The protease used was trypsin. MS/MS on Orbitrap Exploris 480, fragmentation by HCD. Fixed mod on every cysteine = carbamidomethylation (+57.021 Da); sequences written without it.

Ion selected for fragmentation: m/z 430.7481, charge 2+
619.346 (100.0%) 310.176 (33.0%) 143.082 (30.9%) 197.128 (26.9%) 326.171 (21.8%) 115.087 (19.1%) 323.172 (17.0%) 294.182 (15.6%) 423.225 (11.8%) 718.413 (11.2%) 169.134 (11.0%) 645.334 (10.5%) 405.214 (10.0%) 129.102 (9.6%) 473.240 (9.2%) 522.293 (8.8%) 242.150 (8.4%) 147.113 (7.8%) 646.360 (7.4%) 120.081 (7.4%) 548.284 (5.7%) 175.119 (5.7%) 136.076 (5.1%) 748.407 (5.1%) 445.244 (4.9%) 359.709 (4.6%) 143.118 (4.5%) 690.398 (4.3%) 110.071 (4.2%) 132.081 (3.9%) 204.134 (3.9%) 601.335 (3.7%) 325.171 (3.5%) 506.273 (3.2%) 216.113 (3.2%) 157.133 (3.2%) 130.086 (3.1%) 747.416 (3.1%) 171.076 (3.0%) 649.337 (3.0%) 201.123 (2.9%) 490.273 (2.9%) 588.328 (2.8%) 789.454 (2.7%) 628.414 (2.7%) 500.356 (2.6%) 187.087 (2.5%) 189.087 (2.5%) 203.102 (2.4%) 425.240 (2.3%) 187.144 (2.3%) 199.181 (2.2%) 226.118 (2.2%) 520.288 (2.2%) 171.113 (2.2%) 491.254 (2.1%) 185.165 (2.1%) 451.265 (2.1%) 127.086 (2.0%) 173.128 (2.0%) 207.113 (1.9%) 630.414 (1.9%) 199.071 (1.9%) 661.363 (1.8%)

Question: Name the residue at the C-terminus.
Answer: Lysine (K).

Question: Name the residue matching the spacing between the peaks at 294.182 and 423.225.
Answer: The two peaks differ by 129.043; this matches glutamate (E), residue mass 129.043.

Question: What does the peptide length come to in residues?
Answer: 8 amino acid residues.

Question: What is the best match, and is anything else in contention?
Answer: {"AAVPVEFK": "99%"}

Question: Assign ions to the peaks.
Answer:
147.113  y1
294.182  y2
423.225  y3
522.293  y4
619.346  y5
310.176  y5^2+
718.413  y6
359.709  y6^2+
789.454  y7
143.082  b2
242.150  b3
129.102  y1-H2O
130.086  y1-NH3
405.214  y3-H2O
601.335  y5-H2O
115.087  a2
143.118  AV-CO internal
169.134  VP-CO internal
171.113  AV internal
197.128  VP internal
326.171  PVE internal
425.240  VPVE internal
473.240  PVEF internal
120.081  immonium F

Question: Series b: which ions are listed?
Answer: b2 and b3.

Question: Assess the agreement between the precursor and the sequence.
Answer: We calculate m/z 430.7475, so the error is +1.5 ppm.

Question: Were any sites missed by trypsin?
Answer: Missed sites: 0.